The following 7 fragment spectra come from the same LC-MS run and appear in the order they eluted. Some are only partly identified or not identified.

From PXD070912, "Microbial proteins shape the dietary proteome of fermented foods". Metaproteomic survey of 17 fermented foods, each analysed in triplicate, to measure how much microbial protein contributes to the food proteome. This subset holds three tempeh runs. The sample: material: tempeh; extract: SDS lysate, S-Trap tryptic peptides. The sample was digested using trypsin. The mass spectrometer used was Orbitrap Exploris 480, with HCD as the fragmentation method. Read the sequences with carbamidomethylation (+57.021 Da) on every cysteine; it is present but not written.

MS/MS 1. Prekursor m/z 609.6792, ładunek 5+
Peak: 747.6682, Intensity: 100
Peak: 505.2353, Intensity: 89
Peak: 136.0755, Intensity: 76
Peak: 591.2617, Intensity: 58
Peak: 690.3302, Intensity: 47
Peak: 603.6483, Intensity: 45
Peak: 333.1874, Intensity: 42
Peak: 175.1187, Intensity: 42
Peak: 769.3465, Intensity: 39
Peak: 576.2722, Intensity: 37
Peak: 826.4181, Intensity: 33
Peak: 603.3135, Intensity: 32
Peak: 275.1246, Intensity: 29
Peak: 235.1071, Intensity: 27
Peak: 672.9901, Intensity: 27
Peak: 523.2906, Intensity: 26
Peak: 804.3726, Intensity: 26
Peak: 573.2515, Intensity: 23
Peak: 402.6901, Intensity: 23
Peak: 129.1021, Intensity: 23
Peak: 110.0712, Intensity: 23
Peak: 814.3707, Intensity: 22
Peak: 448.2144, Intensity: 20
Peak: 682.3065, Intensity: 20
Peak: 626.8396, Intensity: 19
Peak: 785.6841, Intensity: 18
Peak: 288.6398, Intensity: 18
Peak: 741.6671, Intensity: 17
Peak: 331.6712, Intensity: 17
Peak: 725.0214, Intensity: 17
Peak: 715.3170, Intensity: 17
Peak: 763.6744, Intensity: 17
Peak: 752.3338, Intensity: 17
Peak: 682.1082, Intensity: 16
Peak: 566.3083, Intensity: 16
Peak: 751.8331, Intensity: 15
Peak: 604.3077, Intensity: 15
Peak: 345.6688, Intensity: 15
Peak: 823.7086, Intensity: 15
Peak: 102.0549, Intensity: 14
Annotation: 175.1187 [y1], 333.1874 [y3], 448.2144 [y4], 505.2353 [y5], 576.2722 [y6], 288.6398 [y6^2+], 275.1246 [b2], 591.2617 [b6], 690.3302 [b7], 345.6688 [b7^2+], 804.3726 [b8], 402.6901 [b8^2+], 573.2515 [b6-H2O], 235.1071 [internal YA], 110.0712 [imm. H], 136.0755 [imm. Y]
Best candidate: HHGTTGVNPGIDTHNQQHGTTGGYAGDTGR via the M+1 peak, toss-up, 50% or HHGTTGVNPGIDTHN[+0.9840]QQHGTTGGYAGDTGR, long shot, 20% or HHGTTGVNPGIDTHNQQ[+0.9840]HGTTGGYAGDTGR, long shot, 10% or HHGTTGVNPGIDTHNQ[+0.9840]QHGTTGGYAGDTGR, long shot, 5%

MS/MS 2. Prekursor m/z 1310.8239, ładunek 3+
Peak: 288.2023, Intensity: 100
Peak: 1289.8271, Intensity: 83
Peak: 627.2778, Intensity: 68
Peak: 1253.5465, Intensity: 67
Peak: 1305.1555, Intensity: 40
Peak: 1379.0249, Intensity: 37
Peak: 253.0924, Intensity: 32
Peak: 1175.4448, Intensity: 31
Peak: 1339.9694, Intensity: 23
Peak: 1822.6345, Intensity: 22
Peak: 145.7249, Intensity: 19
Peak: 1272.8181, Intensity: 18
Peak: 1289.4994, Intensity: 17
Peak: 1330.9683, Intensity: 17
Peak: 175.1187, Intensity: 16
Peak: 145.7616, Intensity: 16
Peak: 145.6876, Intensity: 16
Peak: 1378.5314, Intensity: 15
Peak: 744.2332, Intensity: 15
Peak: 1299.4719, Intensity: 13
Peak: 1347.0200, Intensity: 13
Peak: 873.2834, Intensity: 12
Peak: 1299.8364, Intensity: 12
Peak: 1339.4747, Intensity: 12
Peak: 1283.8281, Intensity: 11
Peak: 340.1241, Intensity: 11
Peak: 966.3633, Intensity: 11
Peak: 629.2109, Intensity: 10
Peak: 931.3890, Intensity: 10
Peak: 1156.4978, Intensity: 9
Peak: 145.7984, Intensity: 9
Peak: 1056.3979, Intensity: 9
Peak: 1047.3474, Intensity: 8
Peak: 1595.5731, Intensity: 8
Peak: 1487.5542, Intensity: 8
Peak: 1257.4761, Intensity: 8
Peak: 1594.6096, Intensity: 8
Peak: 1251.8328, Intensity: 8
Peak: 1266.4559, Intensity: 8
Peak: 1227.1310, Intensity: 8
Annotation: 175.1187 [y1], 288.2023 [y2], 931.3890 [y7], 1156.4978 [y9], 1253.5465 [y10], 627.2778 [y10^2+], 253.0924 [b2], 340.1241 [b3], 629.2109 [b6], 744.2332 [b7], 873.2834 [b8], 1047.3474 [b10], 1175.4448 [b11], 1339.4747 [b23^2+], 1289.4994 [prec-CH4SO^3+], 1305.1555 [prec-NH3^3+], 1339.9694 [b23^2+ iso1]
Best candidate: DHSSSDDESSKPCCDLCM[+15.9949]CTASMPPQCHCADIR, toss-up, 55% or DHSSSDDESSKPCCDLCMCTASM[+15.9949]PPQCHCADIR, long shot, 30%

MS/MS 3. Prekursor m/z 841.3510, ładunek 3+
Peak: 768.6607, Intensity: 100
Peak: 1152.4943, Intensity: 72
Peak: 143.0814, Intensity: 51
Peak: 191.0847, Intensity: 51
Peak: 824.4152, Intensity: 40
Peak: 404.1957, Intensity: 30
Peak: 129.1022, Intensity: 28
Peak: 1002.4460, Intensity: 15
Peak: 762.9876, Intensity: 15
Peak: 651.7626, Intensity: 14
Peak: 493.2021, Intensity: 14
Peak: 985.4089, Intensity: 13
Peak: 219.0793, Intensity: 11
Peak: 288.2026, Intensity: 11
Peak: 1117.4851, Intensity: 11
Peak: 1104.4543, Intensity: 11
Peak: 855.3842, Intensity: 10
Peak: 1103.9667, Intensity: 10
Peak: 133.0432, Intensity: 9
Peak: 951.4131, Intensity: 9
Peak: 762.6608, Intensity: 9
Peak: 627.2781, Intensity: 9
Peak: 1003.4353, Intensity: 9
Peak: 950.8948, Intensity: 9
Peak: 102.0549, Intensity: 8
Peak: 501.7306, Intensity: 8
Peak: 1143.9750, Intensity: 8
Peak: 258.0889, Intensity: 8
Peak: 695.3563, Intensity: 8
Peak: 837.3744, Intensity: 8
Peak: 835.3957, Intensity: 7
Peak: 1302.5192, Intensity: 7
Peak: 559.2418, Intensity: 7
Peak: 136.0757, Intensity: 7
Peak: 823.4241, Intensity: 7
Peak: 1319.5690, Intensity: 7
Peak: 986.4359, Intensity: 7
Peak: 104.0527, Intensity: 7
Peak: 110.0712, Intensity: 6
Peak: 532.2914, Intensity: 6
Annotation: 404.1957 [y3], 532.2914 [y4], 695.3563 [y5], 855.3842 [y6], 1002.4460 [y7], 501.7306 [y7^2+], 1117.4851 [y8], 559.2418 [y8^2+], 1319.5690 [y10], 129.1022 [y1-H2O], 985.4089 [y7-NH3], 1003.4353 [y15-H2O^2+], 1152.4943 [y18-H2O^2+], 104.0527 [imm. M], 133.0432 [imm. C(cam)], 136.0757 [imm. Y]
Best candidate: S[-18.0106]MP[+15.9949]GQCRCLDTTDFCYKPCK, long shot, 15% or SM[+15.9949]PGQCRCLD[-18.0106]TTDFCYKPCK, long shot, 10% or S[-18.0106]M[+15.9949]PGQCRCLDTTDFCYKPCK, long shot, 10%

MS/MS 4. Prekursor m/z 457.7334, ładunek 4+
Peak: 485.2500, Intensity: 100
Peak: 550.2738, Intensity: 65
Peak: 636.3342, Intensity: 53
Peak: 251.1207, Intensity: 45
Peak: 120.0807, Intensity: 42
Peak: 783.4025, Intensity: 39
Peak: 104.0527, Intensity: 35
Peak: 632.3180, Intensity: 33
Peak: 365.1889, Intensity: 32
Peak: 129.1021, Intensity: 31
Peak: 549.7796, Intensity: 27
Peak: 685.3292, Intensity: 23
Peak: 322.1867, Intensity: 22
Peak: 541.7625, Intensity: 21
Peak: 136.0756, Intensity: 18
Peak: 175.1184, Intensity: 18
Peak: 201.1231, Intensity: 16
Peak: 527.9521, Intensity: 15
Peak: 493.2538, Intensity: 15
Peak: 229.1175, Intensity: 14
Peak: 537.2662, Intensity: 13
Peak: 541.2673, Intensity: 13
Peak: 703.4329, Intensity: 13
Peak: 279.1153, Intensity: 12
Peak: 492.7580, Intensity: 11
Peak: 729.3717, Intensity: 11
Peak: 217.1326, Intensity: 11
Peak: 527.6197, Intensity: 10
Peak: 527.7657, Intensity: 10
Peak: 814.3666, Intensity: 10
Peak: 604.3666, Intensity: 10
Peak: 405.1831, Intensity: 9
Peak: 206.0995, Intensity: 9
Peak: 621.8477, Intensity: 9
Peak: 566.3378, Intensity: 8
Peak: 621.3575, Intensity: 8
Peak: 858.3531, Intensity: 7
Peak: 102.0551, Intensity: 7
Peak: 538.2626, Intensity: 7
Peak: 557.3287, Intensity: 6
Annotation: 175.1184 [y1], 322.1867 [y2], 485.2500 [y3], 632.3180 [y4], 729.3717 [y5], 365.1889 [y5^2+], 492.7580 [b8^2+], 549.7796 [b9^2+], 541.2673 [b9-NH3^2+], 102.0551 [imm. E], 120.0807 [imm. F], 136.0756 [imm. Y]
Best candidate: LKVREDENNPFYFR via the M+1 peak, toss-up, 55% or LKVREDENN[+0.9840]PFYFR, long shot, 20% or LKVREDEN[+0.9840]NPFYFR, long shot, 10%

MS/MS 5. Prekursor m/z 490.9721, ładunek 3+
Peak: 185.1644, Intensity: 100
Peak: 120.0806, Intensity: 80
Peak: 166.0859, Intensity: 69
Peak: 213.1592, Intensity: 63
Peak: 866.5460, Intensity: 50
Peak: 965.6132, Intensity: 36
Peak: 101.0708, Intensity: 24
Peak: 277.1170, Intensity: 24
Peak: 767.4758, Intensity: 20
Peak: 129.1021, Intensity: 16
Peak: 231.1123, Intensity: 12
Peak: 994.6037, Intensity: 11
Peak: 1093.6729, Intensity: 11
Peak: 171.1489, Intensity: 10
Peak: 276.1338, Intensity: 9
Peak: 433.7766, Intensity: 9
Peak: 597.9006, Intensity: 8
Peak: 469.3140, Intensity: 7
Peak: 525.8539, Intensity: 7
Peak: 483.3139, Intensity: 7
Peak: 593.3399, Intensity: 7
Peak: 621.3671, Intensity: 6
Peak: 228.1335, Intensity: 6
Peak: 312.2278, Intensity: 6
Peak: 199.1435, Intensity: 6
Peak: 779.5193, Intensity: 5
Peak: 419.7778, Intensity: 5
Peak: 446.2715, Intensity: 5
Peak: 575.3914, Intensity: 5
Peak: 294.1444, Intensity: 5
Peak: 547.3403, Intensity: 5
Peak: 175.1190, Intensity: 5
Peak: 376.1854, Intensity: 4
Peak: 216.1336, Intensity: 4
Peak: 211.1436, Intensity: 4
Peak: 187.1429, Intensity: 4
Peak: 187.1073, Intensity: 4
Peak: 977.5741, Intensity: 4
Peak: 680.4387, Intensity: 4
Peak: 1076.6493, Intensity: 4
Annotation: 166.0859 [y1], 294.1444 [y2], 213.1592 [b2], 312.2278 [b3], 866.5460 [b8], 433.7766 [b8^2+], 276.1338 [y2-H2O], 277.1170 [y2-NH3], 376.1854 [y3-NH3], 621.3671 [y11-NH3^2+], 185.1644 [a2], 171.1489 [internal VV-CO], 187.1073 [internal VS], 199.1435 [internal VV], 211.1436 [internal PL], 216.1336 [internal SK], 228.1335 [internal VQ], 101.0708 [imm. Q], 120.0806 [imm. F]
Best candidate: LVVSKNKPLVVQF, likely, 75%

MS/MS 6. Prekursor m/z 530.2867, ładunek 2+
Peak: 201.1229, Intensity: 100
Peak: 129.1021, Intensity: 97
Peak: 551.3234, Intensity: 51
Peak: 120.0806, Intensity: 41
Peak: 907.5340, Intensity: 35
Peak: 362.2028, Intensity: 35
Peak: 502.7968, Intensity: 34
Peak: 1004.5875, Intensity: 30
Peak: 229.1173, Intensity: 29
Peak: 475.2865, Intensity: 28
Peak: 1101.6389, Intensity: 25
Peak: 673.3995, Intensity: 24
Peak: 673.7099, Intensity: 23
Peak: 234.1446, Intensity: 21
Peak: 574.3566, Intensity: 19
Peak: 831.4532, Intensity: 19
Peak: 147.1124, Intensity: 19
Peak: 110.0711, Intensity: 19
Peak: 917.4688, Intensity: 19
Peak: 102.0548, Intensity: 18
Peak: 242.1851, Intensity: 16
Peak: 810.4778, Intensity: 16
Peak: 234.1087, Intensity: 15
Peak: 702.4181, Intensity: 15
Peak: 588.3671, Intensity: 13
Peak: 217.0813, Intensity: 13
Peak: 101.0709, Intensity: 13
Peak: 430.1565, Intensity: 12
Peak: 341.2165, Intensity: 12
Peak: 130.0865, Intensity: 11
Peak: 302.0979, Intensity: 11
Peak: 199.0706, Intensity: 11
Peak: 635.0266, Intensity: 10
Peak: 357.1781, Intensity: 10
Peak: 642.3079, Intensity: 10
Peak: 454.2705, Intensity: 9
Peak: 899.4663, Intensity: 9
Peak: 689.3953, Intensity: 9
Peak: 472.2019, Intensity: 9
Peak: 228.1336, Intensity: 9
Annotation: 234.1087 [y2], 362.2028 [y3], 475.2865 [y4], 588.3671 [y5], 702.4181 [y6], 831.4532 [y7], 229.1173 [b2], 472.2019 [b4], 217.0813 [y2-NH3], 201.1229 [a2], 341.2165 [internal NLI], 357.1781 [internal IEN], 101.0709 [imm. Q], 102.0548 [imm. E]
Best candidate: DIENLIKSQ, near certain, 99%

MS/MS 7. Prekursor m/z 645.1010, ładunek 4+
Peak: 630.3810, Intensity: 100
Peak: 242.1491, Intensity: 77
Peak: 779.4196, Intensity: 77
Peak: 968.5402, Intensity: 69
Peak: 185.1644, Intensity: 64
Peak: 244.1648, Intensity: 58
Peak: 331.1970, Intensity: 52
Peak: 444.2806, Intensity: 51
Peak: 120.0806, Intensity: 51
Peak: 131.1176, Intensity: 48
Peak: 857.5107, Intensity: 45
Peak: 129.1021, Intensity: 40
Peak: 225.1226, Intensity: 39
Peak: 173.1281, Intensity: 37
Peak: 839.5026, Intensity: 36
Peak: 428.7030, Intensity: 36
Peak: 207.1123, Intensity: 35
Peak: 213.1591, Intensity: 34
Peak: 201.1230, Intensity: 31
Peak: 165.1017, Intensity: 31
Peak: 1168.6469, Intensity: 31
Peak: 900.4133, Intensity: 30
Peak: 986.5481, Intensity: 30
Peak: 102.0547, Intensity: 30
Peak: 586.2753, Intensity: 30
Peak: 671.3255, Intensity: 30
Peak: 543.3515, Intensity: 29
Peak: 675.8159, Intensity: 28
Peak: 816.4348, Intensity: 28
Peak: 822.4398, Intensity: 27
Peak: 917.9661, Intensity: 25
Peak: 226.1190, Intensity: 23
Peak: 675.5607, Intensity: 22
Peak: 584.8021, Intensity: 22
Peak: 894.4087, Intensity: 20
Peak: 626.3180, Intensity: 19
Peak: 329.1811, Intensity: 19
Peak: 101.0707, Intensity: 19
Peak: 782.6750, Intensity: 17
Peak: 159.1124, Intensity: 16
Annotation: 244.1648 [y2], 331.1970 [y3], 444.2806 [y4], 543.3515 [y5], 630.3810 [y6], 857.5107 [y9], 986.5481 [y10], 1168.6469 [y12], 779.4196 [y22^3+], 242.1491 [b2], 329.1811 [b3], 917.9661 [b17^2+], 129.1021 [y1-H2O], 839.5026 [y9-H2O], 968.5402 [y10-H2O], 225.1226 [b2-NH3], 173.1281 [internal LS-CO], 185.1644 [internal IV-CO], 201.1230 [internal LS], 213.1591 [internal IV], 101.0707 [imm. Q], 102.0547 [imm. E]
Best candidate: LQSPDDERKQIVT[-18.0106]VEGGLSVISPK, long shot, 25%